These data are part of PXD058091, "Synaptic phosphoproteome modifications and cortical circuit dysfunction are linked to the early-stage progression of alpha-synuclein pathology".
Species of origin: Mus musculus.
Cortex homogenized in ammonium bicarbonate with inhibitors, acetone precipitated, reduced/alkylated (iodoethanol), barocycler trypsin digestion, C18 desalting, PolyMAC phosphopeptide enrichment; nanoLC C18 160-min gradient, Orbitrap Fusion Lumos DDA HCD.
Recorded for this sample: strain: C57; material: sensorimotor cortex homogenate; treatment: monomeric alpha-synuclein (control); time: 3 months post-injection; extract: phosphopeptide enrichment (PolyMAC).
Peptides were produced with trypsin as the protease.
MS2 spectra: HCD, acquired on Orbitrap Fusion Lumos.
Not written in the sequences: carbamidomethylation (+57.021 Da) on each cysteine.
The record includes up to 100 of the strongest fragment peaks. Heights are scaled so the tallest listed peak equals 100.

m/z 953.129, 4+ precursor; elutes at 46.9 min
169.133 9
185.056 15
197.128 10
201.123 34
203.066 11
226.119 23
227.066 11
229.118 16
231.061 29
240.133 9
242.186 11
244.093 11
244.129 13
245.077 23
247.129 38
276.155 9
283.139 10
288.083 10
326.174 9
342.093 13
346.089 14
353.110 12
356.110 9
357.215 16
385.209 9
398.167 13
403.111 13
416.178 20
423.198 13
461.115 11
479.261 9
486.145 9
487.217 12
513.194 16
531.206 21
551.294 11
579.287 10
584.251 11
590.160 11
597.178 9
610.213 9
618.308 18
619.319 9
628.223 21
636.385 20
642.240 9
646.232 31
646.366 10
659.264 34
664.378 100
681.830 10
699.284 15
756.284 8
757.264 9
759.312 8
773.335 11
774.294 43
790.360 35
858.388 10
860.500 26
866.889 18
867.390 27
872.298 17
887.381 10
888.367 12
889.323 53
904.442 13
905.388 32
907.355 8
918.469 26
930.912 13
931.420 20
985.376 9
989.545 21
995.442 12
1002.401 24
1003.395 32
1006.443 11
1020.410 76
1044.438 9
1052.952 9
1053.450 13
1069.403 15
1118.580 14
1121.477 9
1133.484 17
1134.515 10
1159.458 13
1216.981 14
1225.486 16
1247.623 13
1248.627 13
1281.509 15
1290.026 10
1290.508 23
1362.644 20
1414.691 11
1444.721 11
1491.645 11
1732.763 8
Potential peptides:
1. LKDLGHPVEEEDES[+79.9663]GDQEDDDDEIDDGDKDQDI (0.99)
Chemical formula: C149H226N39O76P
Bonds covered: 17 of 32
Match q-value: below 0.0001
Observed mass: 3808.487 Da
Stretches of unproven order: L1-K2, L4-H6, P7-V8, E13-E18, D22-E23, G27-D28, K29-Q31, D32-I33
Fragment ions: 247.129 y(2)+ | 618.308 y(5)+ | 790.360 y(7)+ | 905.388 y(8)+ | 1020.410 y(9)+ | 1133.484 y(10)+ | 242.186 b(2)+ | 357.215 b(3)+ | 664.378 b(6)+ | 860.500 b(8)+ | 989.545 b(9)+ | 1118.580 b(10)+ | 1247.623 b(11)+ | 1362.644 b(12)+ | 681.830 b(12)++ | 1044.438 b(18)++ | 1159.458 b(20)++ | 1216.981 b(21)++ | 229.118 y(2)-H2O+ | 773.335 y(7)-NH3+ | 887.381 y(8)-H2O+ | 888.367 y(8)-NH3+ | 1002.401 y(9)-H2O+ | 1003.395 y(9)-NH3+ | 646.366 b(6)-H2O+ | 1732.763 b(16)-H3PO4+ | 866.889 b(16)-H3PO4++ | 907.355 b(16)-NH3++ | 930.912 b(17)-H3PO4++ | 995.442 b(18)-H3PO4++ | 1052.952 b(19)-H3PO4++ | 1225.486 b(22)-H3PO4++ | 1290.026 b(23)-H3PO4++ | 636.385 a(6)+ | 169.133 internal PV-CO | 197.128 internal PV | 203.066 internal DD-CO | 227.066 internal ED-H2O | 231.061 internal DD | 244.093 internal DQ | 244.129 internal KD | 245.077 internal ED | 288.083 internal DDG | 346.089 internal DDD | 403.111 internal DDGD | 416.178 internal DGDK | 423.198 internal DLGH | 461.115 internal DDDD | 487.217 internal DKDQ | 699.284 internal PVEEED | 867.390 b(16)-H3PO4++ isotope | 931.420 b(17)-H3PO4++ isotope | 1053.450 b(19)-H3PO4++ isotope | 1248.627 b(11)+ isotope